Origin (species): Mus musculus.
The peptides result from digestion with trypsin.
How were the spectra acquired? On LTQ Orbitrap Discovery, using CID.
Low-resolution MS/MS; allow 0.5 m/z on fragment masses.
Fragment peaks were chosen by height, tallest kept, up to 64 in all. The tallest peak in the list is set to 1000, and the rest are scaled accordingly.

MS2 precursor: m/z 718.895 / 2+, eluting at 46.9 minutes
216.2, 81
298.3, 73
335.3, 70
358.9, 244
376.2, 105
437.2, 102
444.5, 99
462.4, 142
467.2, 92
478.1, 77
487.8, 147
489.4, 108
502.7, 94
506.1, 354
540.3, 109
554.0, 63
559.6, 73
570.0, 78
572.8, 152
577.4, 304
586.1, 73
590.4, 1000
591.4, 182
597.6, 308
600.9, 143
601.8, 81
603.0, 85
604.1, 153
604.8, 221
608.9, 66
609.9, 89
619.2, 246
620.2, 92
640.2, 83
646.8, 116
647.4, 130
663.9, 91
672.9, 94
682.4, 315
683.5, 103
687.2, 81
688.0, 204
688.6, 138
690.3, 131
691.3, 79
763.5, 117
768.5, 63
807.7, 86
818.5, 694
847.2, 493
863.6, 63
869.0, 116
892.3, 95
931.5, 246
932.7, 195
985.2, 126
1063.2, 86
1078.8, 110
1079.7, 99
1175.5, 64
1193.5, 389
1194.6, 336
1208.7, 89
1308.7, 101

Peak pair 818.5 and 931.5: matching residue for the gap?
Taking the difference yields 113.0, in agreement with leucine or isoleucine (L/I), residue mass 113.1.

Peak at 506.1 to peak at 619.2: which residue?
With a residue mass of 113.1, leucine or isoleucine (L/I) matches the gap of 113.1.

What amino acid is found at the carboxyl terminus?
K, that is, lysine.

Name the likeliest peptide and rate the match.
[+57.0215]-SVDFLLDSSLRK
Probability: 0.90
Also possible: nothing close

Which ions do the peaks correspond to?
216.2 [a(2)] | 358.9 [b(3)] | 478.1 [a(4)] | 506.1 [b(4)] | 590.4 [y(5)] | 591.4 [y(5) isotope] | 597.6 [y(10)^2+] | 619.2 [b(5)] | 620.2 [b(5) isotope] | 646.8 [y(11)^2+] | 687.2 [y(6)-18] | 818.5 [y(7)] | 847.2 [b(7)] | 931.5 [y(8)] | 1175.5 [y(10)-18] | 1193.5 [y(10)] | 1194.6 [y(10) isotope]

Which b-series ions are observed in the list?
b3, b4, b5 and b7.

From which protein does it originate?
Mitochondrial fission process protein 1 (Mtfp1, Q9CRB8), residues 144 to 155.

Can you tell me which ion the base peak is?
For m/z 590.4, the assignment is y(5): the last 5 residues (SSLRK), charge 1+.